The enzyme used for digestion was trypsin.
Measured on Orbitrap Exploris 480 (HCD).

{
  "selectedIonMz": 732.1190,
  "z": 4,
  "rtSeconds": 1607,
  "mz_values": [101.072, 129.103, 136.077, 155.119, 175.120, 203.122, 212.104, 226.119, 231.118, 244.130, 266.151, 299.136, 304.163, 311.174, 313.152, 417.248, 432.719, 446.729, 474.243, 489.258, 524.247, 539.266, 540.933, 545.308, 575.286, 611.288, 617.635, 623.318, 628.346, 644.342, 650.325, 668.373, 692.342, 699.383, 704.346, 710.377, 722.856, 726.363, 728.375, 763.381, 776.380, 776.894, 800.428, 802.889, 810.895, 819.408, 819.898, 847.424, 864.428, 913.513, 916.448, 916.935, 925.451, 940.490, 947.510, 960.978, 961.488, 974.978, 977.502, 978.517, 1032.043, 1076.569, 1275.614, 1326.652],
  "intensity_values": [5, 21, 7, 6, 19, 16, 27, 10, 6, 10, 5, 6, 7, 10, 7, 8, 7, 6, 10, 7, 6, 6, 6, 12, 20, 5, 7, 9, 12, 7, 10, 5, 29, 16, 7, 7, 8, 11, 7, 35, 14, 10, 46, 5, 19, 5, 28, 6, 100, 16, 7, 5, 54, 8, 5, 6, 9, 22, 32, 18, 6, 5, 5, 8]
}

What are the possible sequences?
VMDKTPFKEYSPQSPNVITAM[Oxidation]QLER
Estimated probability: 0.99

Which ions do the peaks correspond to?
| m/z | ion |
|---|---|
| 101.072 | immonium Q |
| 136.077 | immonium Y |
| 175.120 | y1 |
| 203.122 | a2 |
| 212.104 | int PN |
| 226.119 | int PQ |
| 231.118 | b2 |
| 244.130 | int DK |
| 299.136 | int SPN |
| 304.163 | y2 |
| 311.174 | int PNV |
| 313.152 | int SPQ |
| 417.248 | y3 |
| 432.719 | y7++ |
| 474.243 | b4 |
| 489.258 | y8++ |
| 524.247 | int PQSPN |
| 545.308 | y4 |
| 575.286 | b5 |
| 623.318 | int PQSPNV |
| 628.346 | y5-CH4SO |
| 644.342 | y11++ |
| 650.325 | b17+++ |
| 692.342 | y5 |
| 699.383 | y6-CH4SO |
| 763.381 | y6 |
| 776.380 | b13++ |
| 800.428 | y7-CH4SO |
| 810.895 | b14-H2O++ |
| 819.408 | b7 |
| 819.898 | b14++ |
| 864.428 | y7 |
| 913.513 | y8-CH4SO |
| 916.448 | b16-H2O++ |
| 916.935 | b16-NH3++ |
| 925.451 | b16++ |
| 947.510 | b8 |
| 974.978 | b17++ |
| 977.502 | y8 |
| 1076.569 | y9 |
| 1326.652 | b11 |

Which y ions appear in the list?
y1, y2, y3, y4, y5, y6, y7, y8, y9 and y11.

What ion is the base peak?
The m/z 864.428 peak is y7, meaning the last 7 residues (TAMQLER), charge 1+.